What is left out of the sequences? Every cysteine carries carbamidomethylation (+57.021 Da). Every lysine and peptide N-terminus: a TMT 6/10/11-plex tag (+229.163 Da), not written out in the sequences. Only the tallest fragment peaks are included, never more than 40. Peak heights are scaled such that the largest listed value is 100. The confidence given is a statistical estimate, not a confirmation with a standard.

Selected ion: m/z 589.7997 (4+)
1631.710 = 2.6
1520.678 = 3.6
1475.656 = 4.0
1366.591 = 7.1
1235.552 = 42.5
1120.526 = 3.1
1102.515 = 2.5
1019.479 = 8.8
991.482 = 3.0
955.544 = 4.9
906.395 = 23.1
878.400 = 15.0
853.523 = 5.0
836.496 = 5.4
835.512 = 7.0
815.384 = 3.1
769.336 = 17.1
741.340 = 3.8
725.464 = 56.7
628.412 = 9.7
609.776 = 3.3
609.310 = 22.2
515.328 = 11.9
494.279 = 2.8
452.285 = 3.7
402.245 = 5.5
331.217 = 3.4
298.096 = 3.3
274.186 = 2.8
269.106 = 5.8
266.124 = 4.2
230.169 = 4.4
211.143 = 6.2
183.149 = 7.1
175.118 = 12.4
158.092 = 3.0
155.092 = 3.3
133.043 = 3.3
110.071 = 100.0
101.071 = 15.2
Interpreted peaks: 175.118 y1 +R, 274.186 y2 +V, 402.245 y3 +Q, 515.328 y4 +L, 628.412 y5 +L, 725.464 y6 +P, 853.523 y7 +Q, 331.217 b1 +T, 494.279 b2 +Y, 609.310 b3 +D, 769.336 b4 +C, 906.395 b5 +H, 1019.479 b6 +I, 1120.526 b7 +T, 1235.552 b8 +D, 1366.591 b9 +M, 1631.710 b11 +HQ, 158.092 y1-NH3, 836.496 y7-NH3, 1102.515 b7-H2O, 741.340 a4, 878.400 a5, 991.482 a6, 183.149 internal PL-CO, 211.143 internal PL, 266.124 internal HQ, 269.106 internal MH, 298.096 internal CH, 452.285 internal QPLL, 101.071 Q immonium, 110.071 H immonium, 133.043 C(cam) immonium, 230.169 cleaved tag
Best candidate: TYDCHITDMHQPLLQVR [99%]
Elemental formula: C99[13C]4H163N28[15N]O30S2; Monoisotopic mass: 2355.1667 Da; Precursor mass error: +1.3 ppm; Share of listed intensity explained: 94%; Source protein: Dicer 1 (U3MHS9); Position in protein: 886-902; Stretches of unproven order: none

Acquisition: The biological source of the sample is Nematostella vectensis. Sample conditions: material: decellularized mesoglea (extracellular matrix). Proteins were subjected to digestion with trypsin. Acquired on Q Exactive.